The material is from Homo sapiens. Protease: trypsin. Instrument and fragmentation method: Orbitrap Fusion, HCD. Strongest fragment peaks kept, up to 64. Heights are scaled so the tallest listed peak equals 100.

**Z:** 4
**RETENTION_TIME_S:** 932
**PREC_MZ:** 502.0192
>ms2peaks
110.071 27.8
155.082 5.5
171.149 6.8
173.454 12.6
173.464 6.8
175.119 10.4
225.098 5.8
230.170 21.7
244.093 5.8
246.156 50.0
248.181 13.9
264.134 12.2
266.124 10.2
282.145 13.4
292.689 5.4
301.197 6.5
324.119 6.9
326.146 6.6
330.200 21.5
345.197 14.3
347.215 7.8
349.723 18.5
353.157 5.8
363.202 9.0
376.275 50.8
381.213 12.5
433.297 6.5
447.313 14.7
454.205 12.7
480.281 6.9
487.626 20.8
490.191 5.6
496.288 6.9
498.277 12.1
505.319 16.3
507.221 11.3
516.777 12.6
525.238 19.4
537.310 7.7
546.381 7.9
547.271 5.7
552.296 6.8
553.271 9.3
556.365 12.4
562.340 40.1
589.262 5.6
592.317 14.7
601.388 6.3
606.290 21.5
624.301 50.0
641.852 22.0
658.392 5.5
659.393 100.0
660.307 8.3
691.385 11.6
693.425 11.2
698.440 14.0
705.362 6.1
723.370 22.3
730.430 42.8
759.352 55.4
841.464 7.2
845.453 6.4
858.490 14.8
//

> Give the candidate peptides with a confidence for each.
#1 QDPPSVVVTSHQAPGEK[+229.1629], probability 99%

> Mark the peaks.
immonium H 110.071
int PG 155.082
int SH 225.098
cleaved tag 230.170
b2 244.093
int PPS-H2O 264.134
int HQ 266.124
int PPS 282.145
b3-NH3 324.119
int TSH 326.146
y4++ 330.200
int SHQ 353.157
y1 376.275
int PPSV 381.213
int TSHQ 454.205
int PPSVV 480.281
y7++ 498.277
y2 505.319
b5-H2O 507.221
y3 562.340
y9++ 592.317
b6-H2O 606.290
b6 624.301
y10++ 641.852
y4 659.393
y11++ 691.385
b7-H2O 705.362
b7 723.370
y5 730.430
y6-NH3 841.464
y6 858.490